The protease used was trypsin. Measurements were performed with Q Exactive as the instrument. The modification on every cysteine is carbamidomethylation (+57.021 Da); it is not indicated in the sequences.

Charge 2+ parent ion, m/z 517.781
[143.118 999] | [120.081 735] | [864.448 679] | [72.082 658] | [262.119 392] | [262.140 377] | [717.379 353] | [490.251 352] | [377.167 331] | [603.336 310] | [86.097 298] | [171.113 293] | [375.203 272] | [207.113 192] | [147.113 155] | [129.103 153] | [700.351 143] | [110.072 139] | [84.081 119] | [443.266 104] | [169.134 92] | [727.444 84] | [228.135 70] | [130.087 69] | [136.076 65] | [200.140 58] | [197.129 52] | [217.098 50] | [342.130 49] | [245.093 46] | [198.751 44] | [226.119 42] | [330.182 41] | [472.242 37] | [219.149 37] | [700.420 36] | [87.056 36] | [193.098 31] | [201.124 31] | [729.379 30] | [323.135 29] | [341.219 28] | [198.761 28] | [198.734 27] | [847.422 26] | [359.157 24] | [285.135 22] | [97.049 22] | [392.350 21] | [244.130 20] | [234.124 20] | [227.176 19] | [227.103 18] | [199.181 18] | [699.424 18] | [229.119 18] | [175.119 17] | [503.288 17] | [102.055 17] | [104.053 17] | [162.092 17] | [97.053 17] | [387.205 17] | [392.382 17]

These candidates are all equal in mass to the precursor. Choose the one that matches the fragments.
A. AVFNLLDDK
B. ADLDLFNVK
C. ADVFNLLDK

A. Matched fragment ions of the b and y series: 8 for A, 1 for B and 2 for C.

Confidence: 99%
Peaks accounted for: 147.113 [y1] | 262.140 [y2] | 377.167 [y3] | 490.251 [y4] | 603.336 [y5] | 717.379 [y6] | 864.448 [y7] | 171.113 [b2] | 129.103 [y1-H2O] | 130.087 [y1-NH3] | 244.130 [y2-H2O] | 359.157 [y3-H2O] | 472.242 [y4-H2O] | 700.351 [y6-NH3] | 847.422 [y7-NH3] | 143.118 [a2] | 199.181 [LL-CO internal] | 200.140 [NL-CO internal] | 201.124 [LD-CO internal] | 227.176 [LL internal] | 228.135 [NL internal] | 229.119 [LD internal] | 234.124 [FN-CO internal] | 262.119 [FN internal] | 341.219 [NLL internal] | 375.203 [FNL internal] | 72.082 [imm V] | 84.081 [imm K-NH3] | 86.097 [imm L/I] | 87.056 [imm N] | 120.081 [imm F]